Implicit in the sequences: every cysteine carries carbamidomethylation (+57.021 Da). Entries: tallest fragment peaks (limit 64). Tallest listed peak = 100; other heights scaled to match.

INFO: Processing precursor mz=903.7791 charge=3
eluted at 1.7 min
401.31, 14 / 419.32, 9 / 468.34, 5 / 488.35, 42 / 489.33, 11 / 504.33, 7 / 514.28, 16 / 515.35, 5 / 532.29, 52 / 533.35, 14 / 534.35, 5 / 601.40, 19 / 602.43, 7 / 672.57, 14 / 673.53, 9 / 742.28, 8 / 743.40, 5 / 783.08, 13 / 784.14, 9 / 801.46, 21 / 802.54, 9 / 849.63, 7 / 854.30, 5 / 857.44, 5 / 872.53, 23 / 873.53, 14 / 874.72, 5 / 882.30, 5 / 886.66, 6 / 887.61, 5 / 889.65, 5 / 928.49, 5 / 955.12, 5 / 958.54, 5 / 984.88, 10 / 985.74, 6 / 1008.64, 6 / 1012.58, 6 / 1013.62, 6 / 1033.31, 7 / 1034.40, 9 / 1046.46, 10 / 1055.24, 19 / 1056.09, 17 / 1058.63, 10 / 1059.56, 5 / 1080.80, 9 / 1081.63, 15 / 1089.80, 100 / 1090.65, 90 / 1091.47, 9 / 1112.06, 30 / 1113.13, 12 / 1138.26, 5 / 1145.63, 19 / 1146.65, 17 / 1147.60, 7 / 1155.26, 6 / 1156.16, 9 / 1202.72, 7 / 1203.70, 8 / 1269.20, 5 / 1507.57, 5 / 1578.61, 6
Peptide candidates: {"LM(+15.99)SAIPLNGVCDNYSWAEAISLLR": "very strong"}
Modifications: oxidation on M2; Elemental formula: C119H189N31O37S2; Calculated mass: 2708.3302 Da; Error: -5.4 ppm; Intensity explained: 60%; Cleavages seen: 12 of 23; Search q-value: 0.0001; Observed mass: 2708.315 Da; Order taken from the database: L1-A4, P6-L7, N8-V10, C11-Y14, L22-R24
Peak labels:
y19 2+: 1089.80
b5: 532.29
y4: 488.35
y8: 872.53
y7: 801.46
y10: 1145.63
y5: 601.40
b19 2+: 1055.24
y10 isotope: 1146.65
b5-H2O: 514.28
y3: 401.31
y8 isotope: 873.53
y6: 672.57
b5 isotope: 533.35
b14 2+: 783.08
y4 isotope: 489.33
y9: 1058.63
b19-H2O 2+ or b19-NH3 2+: 1046.46
y17 2+: 984.88
y7 isotope: 802.54
b4: 419.32
b7: 742.28
b22-H2O 2+: 1202.72
y14 2+: 849.63
y5 isotope: 602.43
a5: 504.33
b21 2+: 1155.26
b10: 1012.58
b5-H2O isotope: 515.35
y9 isotope: 1059.56
b17 2+: 955.12

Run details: The enzyme used for digestion was trypsin. Acquisition instrument: LTQ Orbitrap Velos. MS2 resolution: low (0.5 m/z tolerance).